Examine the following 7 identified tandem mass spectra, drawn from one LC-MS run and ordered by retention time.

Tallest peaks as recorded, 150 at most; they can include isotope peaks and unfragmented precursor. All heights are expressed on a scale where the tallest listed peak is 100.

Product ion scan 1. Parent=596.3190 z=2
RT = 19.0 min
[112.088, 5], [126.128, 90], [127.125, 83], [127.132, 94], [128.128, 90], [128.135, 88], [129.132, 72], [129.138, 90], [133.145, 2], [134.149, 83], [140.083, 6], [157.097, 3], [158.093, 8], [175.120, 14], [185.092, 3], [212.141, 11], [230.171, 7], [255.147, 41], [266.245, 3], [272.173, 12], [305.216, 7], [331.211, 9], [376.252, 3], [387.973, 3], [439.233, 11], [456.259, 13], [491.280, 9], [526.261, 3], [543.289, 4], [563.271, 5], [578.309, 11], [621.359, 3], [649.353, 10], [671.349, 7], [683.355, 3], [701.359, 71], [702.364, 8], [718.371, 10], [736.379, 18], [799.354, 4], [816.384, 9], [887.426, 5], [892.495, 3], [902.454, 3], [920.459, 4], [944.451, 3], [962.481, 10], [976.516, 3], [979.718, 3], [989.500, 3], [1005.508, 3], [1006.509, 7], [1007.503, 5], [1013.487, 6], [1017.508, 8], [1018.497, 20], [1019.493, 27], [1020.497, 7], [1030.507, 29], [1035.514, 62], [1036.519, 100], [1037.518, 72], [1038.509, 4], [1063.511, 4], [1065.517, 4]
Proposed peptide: [+304.2071]-ADSASPSPR
Assignment confidence: 99%
Modified residues: a TMTpro tag on the N-terminus
Monoisotopic mass: 1190.6216 Da
Share of listed intensity explained: 70%
Backbone bonds with an ion: 7 of 8
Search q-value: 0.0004
Observed mass: 1190.623 Da
Order not fixed by the main ion series: P6-S7
Peak identities:
ion	m/z
y1 +R	175.120
y2 +P	272.173
y4 +PS	456.259
y5 +S	543.289
y7 +SA	701.359
y8 +D	816.384
b1 +[+304.2071]-A	376.252
b2 +D	491.280
b3 +S	578.309
b4 +A	649.353
b5 +S	736.379
b7 +PS	920.459
b8 +P	1017.508
y1-NH3	158.093
y2-NH3	255.147
y4-NH3	439.233
y5-NH3	526.261
y7-H2O	683.355
y8-NH3	799.354
b5-H2O	718.371
b7-H2O	902.454
internal-SP-CO	157.097
internal-SP	185.092
R-NH3 immonium	112.088
whole tag	305.216
tag reporter	126.128
tag reporter	127.125
tag reporter	127.132
tag reporter	128.128
tag reporter	128.135
tag reporter	129.132
tag reporter	129.138
tag reporter	133.145
tag reporter	134.149
y7 13C	702.364

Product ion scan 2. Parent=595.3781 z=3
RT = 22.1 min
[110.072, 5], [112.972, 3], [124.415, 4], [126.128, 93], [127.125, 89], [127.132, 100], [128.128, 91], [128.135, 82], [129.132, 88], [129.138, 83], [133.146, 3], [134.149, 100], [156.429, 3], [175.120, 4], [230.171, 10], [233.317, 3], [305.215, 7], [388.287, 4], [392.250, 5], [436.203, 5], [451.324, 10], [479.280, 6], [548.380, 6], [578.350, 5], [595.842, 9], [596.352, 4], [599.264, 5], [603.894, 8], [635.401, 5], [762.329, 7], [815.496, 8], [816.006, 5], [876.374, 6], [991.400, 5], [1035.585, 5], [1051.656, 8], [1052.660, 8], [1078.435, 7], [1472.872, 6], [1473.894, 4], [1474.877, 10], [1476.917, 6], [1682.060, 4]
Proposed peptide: [+304.2071]-SSVPPK[+304.2071]EK[+304.2071]
Assignment confidence: 95%
Modified residues: a TMTpro tag on the N-terminus, a TMTpro tag on K6 and a TMTpro tag on K8
Monoisotopic mass: 1783.1025 Da
Share of listed intensity explained: 83%
Backbone bonds with an ion: 4 of 7
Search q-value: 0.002
Observed mass: 1783.112 Da
Order not fixed by the main ion series: P4-E7
Peak identities:
ion	m/z
y1 +K[+304.2071]	451.324
y5^2	603.894
b1 +[+304.2071]-S	392.250
b2 +S	479.280
b3 +V	578.350
whole tag	305.215
tag reporter	126.128
tag reporter	127.125
tag reporter	127.132
tag reporter	128.128
tag reporter	128.135
tag reporter	129.132
tag reporter	129.138
tag reporter	133.146
tag reporter	134.149

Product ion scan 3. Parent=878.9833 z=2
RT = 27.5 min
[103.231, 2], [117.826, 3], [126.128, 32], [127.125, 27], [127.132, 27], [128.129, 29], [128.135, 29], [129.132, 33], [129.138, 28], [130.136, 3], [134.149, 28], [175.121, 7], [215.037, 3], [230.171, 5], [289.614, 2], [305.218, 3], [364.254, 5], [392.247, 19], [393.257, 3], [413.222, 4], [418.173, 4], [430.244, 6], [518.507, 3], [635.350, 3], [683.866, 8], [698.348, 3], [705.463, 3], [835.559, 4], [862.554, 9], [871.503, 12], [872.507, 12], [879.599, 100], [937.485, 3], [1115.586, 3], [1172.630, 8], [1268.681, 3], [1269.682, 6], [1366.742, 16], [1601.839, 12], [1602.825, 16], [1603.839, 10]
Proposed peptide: [+304.2071]-SPPGAGDTQVLPASR
Assignment confidence: 90%
Modified residues: a TMTpro tag on the N-terminus
Monoisotopic mass: 1755.9440 Da
Share of listed intensity explained: 58%
Backbone bonds with an ion: 6 of 14
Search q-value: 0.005
Observed mass: 1755.952 Da
Order not fixed by the main ion series: P3-D7, T8-Q9, V10-L11, P12-S14
Peak identities:
ion	m/z
y1 +R	175.121
y4 +PAS	430.244
y8	871.503
y13	1268.681
b1 +[+304.2071]-S	392.247
b9	1115.586
y4-NH3	413.222
a1	364.254
whole tag	305.218
tag reporter	126.128
tag reporter	127.125
tag reporter	127.132
tag reporter	128.129
tag reporter	128.135
tag reporter	129.132
tag reporter	129.138
tag reporter	130.136
tag reporter	134.149
y8 13C	872.507

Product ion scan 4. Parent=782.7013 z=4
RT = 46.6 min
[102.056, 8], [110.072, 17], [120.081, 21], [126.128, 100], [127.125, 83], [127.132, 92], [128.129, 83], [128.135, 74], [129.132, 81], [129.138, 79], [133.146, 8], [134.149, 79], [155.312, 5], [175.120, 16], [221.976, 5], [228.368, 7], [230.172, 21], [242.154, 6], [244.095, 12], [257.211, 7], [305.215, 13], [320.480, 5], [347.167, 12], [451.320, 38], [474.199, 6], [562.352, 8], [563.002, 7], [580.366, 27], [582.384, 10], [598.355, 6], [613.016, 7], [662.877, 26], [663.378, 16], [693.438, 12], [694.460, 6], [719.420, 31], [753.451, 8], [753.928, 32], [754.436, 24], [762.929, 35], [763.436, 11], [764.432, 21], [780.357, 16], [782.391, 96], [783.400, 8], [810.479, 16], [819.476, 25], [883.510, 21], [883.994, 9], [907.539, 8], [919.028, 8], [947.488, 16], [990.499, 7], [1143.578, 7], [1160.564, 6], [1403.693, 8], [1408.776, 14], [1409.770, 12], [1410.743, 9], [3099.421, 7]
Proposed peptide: [+304.2071]-K[+304.2071]QENSELSLQAGEVVDVIEK[+304.2071]
Assignment confidence: 99%
Modified residues: a TMTpro tag on the N-terminus, a TMTpro tag on K1 and a TMTpro tag on K20
Monoisotopic mass: 3126.7594 Da
Share of listed intensity explained: 73%
Backbone bonds with an ion: 11 of 19
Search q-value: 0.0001
Observed mass: 3126.776 Da
Order not fixed by the main ion series: K1-S5, G12-V15, D16-V17
Peak identities:
ion	m/z
y1 +K[+304.2071]	451.320
y2 +E	580.366
y3 +I	693.438
y5 +DV	907.539
b5^2	598.355
b6^2 +E	662.877
b7^2 +L	719.420
b8^2 +S	762.929
b9^2 +L	819.476
b10^2 +Q	883.510
b11^2 +A	919.028
y2-H2O	562.352
b8-H2O^2	753.928
b9-H2O^2	810.479
internal-LQ	242.154
internal-EN	244.095
E immonium	102.056
whole tag	305.215
tag reporter	126.128
tag reporter	127.125
tag reporter	127.132
tag reporter	128.129
tag reporter	128.135
tag reporter	129.132
tag reporter	129.138
tag reporter	133.146
tag reporter	134.149
b6^2 13C	663.378
b8-H2O^2 13C	754.436
b8^2 13C	763.436

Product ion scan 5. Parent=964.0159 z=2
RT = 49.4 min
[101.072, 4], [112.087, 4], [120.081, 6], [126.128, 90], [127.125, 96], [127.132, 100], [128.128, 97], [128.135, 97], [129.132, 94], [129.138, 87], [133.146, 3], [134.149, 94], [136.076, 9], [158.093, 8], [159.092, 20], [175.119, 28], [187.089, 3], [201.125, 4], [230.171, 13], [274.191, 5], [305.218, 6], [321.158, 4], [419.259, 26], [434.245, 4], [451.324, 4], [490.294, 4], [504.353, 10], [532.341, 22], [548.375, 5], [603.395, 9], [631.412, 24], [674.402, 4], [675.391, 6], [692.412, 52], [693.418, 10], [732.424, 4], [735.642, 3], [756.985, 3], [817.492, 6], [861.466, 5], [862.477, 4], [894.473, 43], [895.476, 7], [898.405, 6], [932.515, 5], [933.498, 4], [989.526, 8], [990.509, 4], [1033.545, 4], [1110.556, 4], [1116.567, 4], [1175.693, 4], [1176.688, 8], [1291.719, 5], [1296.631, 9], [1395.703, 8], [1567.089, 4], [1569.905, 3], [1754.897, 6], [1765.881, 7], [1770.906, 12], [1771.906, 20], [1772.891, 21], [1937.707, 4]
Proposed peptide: [+304.2071]-NLVWTDSDQLLYR
Assignment confidence: 99%
Modified residues: a TMTpro tag on the N-terminus
Monoisotopic mass: 1926.0172 Da
Share of listed intensity explained: 84%
Backbone bonds with an ion: 7 of 12
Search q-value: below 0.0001
Observed mass: 1926.017 Da
Order not fixed by the main ion series: T5-D6, S7-D8, Q9-Y12
Peak identities:
ion	m/z
y1 +R	175.119
y5	692.412
y7 +SD	894.473
y9 +TD	1110.556
y10 +W	1296.631
y11 +V	1395.703
b1 +[+304.2071]-N	419.259
b2 +L	532.341
b3 +V	631.412
b4 +W	817.492
y1-NH3	158.093
y2-NH3	321.158
y3-NH3	434.245
y5-NH3	675.391
a2	504.353
Q immonium	101.072
R-NH3 immonium	112.087
Y immonium	136.076
W immonium	159.092
whole tag	305.218
tag reporter	126.128
tag reporter	127.125
tag reporter	127.132
tag reporter	128.128
tag reporter	128.135
tag reporter	129.132
tag reporter	129.138
tag reporter	133.146
tag reporter	134.149
y5 13C	693.418
y7 13C	895.476

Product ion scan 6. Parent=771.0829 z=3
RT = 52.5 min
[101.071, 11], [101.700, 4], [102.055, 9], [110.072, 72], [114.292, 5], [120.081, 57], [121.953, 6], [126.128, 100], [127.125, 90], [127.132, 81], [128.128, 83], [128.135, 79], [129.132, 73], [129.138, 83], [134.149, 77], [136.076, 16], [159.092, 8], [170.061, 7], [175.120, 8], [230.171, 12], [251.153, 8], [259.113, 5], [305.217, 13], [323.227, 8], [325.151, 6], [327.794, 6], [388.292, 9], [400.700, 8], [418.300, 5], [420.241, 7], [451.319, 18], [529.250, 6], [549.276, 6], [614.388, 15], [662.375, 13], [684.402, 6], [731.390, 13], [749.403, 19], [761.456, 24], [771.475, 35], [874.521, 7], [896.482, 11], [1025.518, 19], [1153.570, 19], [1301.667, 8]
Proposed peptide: [+304.2071]-DELSFEQFHLFYK[+304.2071]
Assignment confidence: 99%
Modified residues: a TMTpro tag on the N-terminus and a TMTpro tag on K13
Monoisotopic mass: 2310.2182 Da
Share of listed intensity explained: 87%
Backbone bonds with an ion: 11 of 12
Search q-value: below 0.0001
Observed mass: 2310.227 Da
Order not fixed by the main ion series: F8-H9
Peak identities:
ion	m/z
y1 +K[+304.2071]	451.319
y2 +Y	614.388
y3 +F	761.456
y4 +L	874.521
b1 +[+304.2071]-D	420.241
b2 +E	549.276
b3 +L	662.375
b4 +S	749.403
b5 +F	896.482
b6 +E	1025.518
b7 +Q	1153.570
b4-H2O	731.390
internal-HL	251.153
Q immonium	101.071
E immonium	102.055
H immonium	110.072
F immonium	120.081
Y immonium	136.076
whole tag	305.217
tag reporter	126.128
tag reporter	127.125
tag reporter	127.132
tag reporter	128.128
tag reporter	128.135
tag reporter	129.132
tag reporter	129.138
tag reporter	134.149

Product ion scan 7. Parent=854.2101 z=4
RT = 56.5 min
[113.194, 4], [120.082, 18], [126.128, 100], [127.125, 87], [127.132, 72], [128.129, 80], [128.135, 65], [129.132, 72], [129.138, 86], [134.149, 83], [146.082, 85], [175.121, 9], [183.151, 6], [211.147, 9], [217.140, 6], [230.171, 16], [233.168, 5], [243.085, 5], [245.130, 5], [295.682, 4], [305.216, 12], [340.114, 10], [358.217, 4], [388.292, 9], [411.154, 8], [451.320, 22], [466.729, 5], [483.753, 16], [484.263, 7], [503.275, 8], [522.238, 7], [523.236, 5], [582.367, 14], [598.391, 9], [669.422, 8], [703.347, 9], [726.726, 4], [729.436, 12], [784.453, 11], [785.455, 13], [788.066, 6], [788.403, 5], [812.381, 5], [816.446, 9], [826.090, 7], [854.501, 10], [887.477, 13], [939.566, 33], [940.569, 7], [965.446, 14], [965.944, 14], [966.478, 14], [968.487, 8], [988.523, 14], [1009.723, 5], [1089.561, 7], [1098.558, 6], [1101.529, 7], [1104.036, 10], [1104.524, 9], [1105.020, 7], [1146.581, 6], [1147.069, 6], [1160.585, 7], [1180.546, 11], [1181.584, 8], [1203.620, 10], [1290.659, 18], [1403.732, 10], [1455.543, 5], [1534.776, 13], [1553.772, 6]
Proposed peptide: [+304.2071]-GGFREDQWEEEFDK[+304.2071]IPLFMK[+304.2071]
Assignment confidence: 90%
Modified residues: a TMTpro tag on the N-terminus, a TMTpro tag on K14 and a TMTpro tag on K20
Monoisotopic mass: 3412.7947 Da
Share of listed intensity explained: 65%
Backbone bonds with an ion: 7 of 19
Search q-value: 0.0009
Observed mass: 3412.811 Da
Order not fixed by the main ion series: G1-D6, Q7-D13, P16-L17
Peak identities:
ion	m/z
y1 +K[+304.2071]	451.320
y2 +M	582.367
y3 +F	729.436
y5 +PL	939.566
b6	966.478
b6^2	483.753
b13^2	965.446
b14^2 +K[+304.2071]	1181.584
b14^3	788.066
b19^3	988.523
F immonium	120.082
whole tag	305.216
tag reporter	126.128
tag reporter	127.125
tag reporter	127.132
tag reporter	128.129
tag reporter	128.135
tag reporter	129.132
tag reporter	129.138
tag reporter	134.149
b14^3 13C	788.403
y5 13C	940.569
b13^2 13C	965.944

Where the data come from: The sample analysed here came from Mus musculus. Sample conditions: material: medial prefrontal cortex. Cleaved with trypsin. Instrument for these spectra: Orbitrap Fusion Lumos.